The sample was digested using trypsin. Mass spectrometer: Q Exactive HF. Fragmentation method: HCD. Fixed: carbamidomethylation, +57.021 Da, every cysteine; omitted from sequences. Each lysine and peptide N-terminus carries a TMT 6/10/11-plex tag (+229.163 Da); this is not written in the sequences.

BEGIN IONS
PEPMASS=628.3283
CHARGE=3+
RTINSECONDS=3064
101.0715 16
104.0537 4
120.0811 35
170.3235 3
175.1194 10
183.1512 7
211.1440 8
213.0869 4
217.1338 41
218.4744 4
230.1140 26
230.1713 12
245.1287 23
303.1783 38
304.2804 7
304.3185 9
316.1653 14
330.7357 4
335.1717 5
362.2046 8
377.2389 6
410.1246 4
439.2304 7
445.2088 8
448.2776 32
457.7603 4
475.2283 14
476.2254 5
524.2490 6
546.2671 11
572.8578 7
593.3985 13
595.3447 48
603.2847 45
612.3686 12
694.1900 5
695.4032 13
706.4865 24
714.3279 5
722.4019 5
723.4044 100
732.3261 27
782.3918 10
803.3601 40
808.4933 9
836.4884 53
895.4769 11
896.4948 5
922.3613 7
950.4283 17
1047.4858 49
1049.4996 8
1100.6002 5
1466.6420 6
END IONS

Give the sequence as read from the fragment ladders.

The precursor at m/z 628.3283 with charge 3+ has a neutral mass of 1881.963 Da.

y ladder from the C-terminus, baseline water + proton = 19.018:
y1 175.1194: +156.1016 = R
y 303.1783: +128.0589 = a gap that may be Q, or A + G (this step gives no order)
y 475.2283: +172.0500 = a gap that may be D + G (this step gives no order)
y 546.2671: +71.0388 = A
y 603.2847: +57.0176 = G
y 732.3261: +129.0414 = E
y 803.3601: +71.0340 = A
y 950.4283: +147.0682 = F
y 1047.4858: +97.0575 = P
Going from the last y ion to the whole peptide (MH+): 835.48 = residues not identified by this step

b series, read from the N-terminus, beginning at a proton (1.007):
b1 377.2389: +376.2316 = F with the terminal +229.16
b2 448.2776: +71.0387 = A
b3 595.3447: +147.0671 = F
b4 723.4044: +128.0597 = Q
b5 836.4884: +113.0840 = L/I

Putting the steps together: FAFQLPFAEGA{172.0500}{128.0589}R. This is not a full sequence. L stands for leucine or isoleucine, which have the same mass.

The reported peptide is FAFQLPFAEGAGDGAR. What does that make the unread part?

GD accounts for the 172.0500 gap (calc. 172.048).
GA accounts for the 128.0589 gap (calc. 128.059).
Its calculated mass is 1881.958 Da, and the precursor gives 1881.963.

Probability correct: 99%
Identified fragments:
b4+ 723.4044
b5+ 836.4884
y11+ 1047.4858
b3+ 595.3447
y7+ 603.2847
internal PF-CO 217.1338
y9+ 803.3601
y3+ 303.1783
imm F 120.0811
b2+ 448.2776
y8+ 732.3261
internal PF 245.1287
y10+ 950.4283
imm Q 101.0715
internal PFA 316.1653
y5+ 475.2283
whole tag 230.1713
y6+ 546.2671
y1+ 175.1194
a5+ 808.4933
internal LP 211.1440
internal PFAE 445.2088
internal LP-CO 183.1512
y11++ 524.2490
b1+ 377.2389